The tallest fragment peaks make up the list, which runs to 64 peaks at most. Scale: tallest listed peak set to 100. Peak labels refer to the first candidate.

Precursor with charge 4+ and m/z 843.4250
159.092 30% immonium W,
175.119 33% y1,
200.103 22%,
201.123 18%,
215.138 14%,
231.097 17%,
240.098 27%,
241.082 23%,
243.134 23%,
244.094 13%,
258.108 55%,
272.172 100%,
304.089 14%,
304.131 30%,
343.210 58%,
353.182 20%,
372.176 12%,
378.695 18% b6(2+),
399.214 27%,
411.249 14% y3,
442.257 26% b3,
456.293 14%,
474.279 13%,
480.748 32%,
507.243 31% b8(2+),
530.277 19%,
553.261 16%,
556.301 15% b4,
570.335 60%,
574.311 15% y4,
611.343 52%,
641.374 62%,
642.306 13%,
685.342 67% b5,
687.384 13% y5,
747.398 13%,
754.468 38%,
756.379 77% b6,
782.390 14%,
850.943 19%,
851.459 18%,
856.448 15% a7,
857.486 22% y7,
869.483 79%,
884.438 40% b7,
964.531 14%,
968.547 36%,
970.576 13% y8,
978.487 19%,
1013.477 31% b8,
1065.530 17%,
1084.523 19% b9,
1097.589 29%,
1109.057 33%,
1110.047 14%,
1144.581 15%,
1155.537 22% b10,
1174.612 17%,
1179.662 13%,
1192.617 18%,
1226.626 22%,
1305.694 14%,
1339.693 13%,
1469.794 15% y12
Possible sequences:
#1 RWVNEAQEAASSDNIMVQYHALGLLYHVR: 0.99
Modified residues: none
Molecular formula: C149H228N44O44S
Calculated mass: 3369.6677 Da
Backbone bonds with an ion: 15 of 28
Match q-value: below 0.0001
Order not shown by the fragments: R1-V3, S11-V17, Q18-A21, G23-L24, H27-V28

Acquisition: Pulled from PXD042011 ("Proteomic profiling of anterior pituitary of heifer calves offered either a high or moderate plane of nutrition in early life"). This one is from Bos taurus. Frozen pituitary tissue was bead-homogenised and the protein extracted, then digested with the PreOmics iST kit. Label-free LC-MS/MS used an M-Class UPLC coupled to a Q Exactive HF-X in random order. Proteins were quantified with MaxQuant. Sample conditions: material: anterior pituitary; time: 21 weeks of age. Digestion protease: trypsin. Precursor fragmentation: HCD.